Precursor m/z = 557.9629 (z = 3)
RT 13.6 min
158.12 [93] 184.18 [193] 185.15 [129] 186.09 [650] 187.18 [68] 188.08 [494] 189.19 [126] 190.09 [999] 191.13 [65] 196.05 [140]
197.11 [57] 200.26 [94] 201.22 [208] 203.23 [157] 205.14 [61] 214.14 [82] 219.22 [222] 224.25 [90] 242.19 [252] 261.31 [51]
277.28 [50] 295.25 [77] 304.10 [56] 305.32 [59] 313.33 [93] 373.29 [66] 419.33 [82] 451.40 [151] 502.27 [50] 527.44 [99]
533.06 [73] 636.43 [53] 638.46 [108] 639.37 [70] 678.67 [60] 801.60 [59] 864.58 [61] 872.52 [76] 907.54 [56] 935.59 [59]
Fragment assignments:
| m/z | ion |
|---|---|
| 451.40 | y1 |
| 190.09 | b1 |
| 304.10 | b2 |
| 419.33 | b3 |
| 527.44 | b6++ |
Likeliest peptide: (ac)-M(ox)NDSK(itraq8)DAPK(itraq8), probability 85%
Chemical formula: C56[13C]14H118N18[15N]2O24S
Calculated monoisotopic mass: 1670.8759 Da
Error: -5.4 ppm
Intensity explained: 24%
Cleavages seen: 5 of 8
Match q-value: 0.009
Observed mass: 1670.867 Da

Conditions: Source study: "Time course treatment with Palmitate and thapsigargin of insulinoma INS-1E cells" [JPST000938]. Sample source (organism): Rattus rattus. Sample details: material: INS-1E insulinoma cells; strain: INS-1E. The peptides result from digestion with trypsin. How were the spectra acquired? On LTQ Orbitrap Velos, using CID. Low-resolution MS/MS; allow 0.5 m/z on fragment masses.